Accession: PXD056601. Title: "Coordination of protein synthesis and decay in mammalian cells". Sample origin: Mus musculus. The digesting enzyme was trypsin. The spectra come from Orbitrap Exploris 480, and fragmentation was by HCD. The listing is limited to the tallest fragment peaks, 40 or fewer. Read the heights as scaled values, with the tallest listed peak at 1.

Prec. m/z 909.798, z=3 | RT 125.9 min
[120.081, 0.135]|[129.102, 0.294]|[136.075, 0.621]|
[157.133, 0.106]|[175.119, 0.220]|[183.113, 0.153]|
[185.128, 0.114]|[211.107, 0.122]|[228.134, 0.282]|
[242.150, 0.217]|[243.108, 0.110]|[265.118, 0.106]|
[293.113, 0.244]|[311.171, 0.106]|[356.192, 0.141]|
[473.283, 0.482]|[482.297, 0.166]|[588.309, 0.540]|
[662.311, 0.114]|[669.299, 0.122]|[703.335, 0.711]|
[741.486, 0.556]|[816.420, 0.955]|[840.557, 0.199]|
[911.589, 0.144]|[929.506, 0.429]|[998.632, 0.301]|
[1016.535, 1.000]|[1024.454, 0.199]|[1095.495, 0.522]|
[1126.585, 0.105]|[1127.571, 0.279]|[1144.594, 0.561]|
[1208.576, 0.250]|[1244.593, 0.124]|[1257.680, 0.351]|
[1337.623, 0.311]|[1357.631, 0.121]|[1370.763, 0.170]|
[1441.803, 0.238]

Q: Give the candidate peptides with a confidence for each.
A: LNQEDSDNEKIALLQSLLDDANLR
Match probability: 99%

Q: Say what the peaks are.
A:
157.133 → internal IA-CO
175.119 → y1
185.128 → internal IA
211.107 → b2-NH3
228.134 → b2
242.150 → internal LQ
243.108 → internal NQ
356.192 → b3
473.283 → y4
588.309 → y5
703.335 → y6
816.420 → y7
929.506 → y8
1016.535 → y9
1126.585 → y10-H2O
1127.571 → y10-NH3
1144.594 → y10
1257.680 → y11
1357.631 → b12
1370.763 → y12
1441.803 → y13
Likely also present: VDIDDHTDLAIEYEVSAVPTVLAIK, 3+, precursor 909.48. Ions: y7 741.486, y8 840.557, y9 911.589, b9 1024.454, b10 1095.495, b11 1208.576, b12 1337.623